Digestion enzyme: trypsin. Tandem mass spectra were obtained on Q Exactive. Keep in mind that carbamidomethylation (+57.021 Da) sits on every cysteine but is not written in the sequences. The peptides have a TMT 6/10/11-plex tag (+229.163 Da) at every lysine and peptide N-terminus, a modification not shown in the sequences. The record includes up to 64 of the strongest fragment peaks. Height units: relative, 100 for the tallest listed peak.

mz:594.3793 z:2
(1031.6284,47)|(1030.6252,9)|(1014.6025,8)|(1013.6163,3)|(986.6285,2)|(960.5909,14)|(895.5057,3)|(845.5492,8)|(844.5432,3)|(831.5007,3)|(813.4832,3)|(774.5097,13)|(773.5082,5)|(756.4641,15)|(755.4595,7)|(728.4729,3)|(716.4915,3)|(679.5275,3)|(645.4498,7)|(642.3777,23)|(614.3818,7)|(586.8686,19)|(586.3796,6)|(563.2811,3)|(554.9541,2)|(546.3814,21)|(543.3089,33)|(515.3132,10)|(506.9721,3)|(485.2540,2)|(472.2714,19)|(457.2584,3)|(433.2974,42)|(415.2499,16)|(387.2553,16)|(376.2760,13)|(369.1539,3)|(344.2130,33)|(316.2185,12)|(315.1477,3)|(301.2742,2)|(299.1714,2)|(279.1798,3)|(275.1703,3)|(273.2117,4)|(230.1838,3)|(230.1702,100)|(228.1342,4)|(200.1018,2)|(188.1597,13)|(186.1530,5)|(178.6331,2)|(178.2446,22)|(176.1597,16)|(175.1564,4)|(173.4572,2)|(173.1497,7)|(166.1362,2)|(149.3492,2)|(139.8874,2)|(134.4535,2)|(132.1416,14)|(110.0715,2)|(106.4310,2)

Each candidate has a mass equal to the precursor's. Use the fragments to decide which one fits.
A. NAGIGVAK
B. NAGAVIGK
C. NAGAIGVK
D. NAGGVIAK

Best fit: B

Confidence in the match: 0.99
Annotated peaks:
200.1018 → internal AGA
228.1342 → internal GAV
230.1702 → tag ion
299.1714 → internal AGAV
316.2185 → a1
344.2130 → b1
376.2760 → y1
387.2553 → y6++
415.2499 → b2
433.2974 → y2
472.2714 → b3
515.3132 → a4
543.3089 → b4
546.3814 → y3
614.3818 → a5
642.3777 → b5
645.4498 → y4
716.4915 → y5
755.4595 → b6
773.5082 → y6
844.5432 → y7